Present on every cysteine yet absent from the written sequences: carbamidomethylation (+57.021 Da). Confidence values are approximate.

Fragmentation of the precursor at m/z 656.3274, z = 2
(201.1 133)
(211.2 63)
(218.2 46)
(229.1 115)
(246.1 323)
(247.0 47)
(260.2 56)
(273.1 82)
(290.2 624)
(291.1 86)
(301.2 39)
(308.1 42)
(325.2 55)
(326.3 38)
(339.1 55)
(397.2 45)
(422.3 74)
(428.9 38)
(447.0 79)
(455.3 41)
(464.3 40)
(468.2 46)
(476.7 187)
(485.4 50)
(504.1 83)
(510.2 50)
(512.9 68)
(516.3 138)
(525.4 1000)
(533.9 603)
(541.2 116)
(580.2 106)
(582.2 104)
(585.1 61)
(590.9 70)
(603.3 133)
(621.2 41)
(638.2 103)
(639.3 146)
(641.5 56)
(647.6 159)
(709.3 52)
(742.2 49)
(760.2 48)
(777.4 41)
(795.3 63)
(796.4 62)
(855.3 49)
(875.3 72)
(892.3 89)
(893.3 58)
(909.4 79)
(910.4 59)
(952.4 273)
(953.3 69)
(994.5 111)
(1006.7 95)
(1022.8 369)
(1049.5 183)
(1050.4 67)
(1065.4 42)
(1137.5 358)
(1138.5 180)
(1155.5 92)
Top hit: MNPPLRSPEDR (prob. 99%)
Elemental formula: C54H90N18O18S | Calculated monoisotopic mass: 1310.6401 Da | Mass error: +0.1 ppm | Share of listed intensity explained: 44% | Cleavages seen: 7 of 10 | Protein: Dihydroorotase (pyrC, P25995) | Position in protein: 276-286 | Taxon: Bacillus subtilis | Precursor neutral mass: 1310.640 Da | Order taken from the database: P4-R6, P8-E9
Annotated peaks: {"218.2": "a2", "229.1": "b2-NH3", "246.1": "b2", "273.1": "y2-NH3", "290.2": "y2", "325.2": "b3-H2O", "422.3": "b4-H2O", "485.4": "y8^2+", "516.3": "y4", "533.9": "y9^2+", "590.9": "y10^2+", "603.3": "y5", "647.6": "precursor-H2O^2+", "709.3": "b6", "796.4": "b7", "994.5": "a9", "1049.5": "y9-NH3", "1050.4": "y9-NH3 iso1", "1137.5": "b10", "1138.5": "b10 iso1"}

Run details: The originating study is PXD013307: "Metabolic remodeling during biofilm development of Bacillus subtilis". Sample species: Bacillus subtilis subsp. subtilis NCIB 3610 = ATCC 6051 = DSM 10. Experimental condition: strain: NCIB 3610; material: pellicle biofilm cells; time: 28 h. Proteins were digested with trypsin. Precursors were fragmented using HCD. Low-resolution MS/MS; allow 0.5 m/z on fragment masses.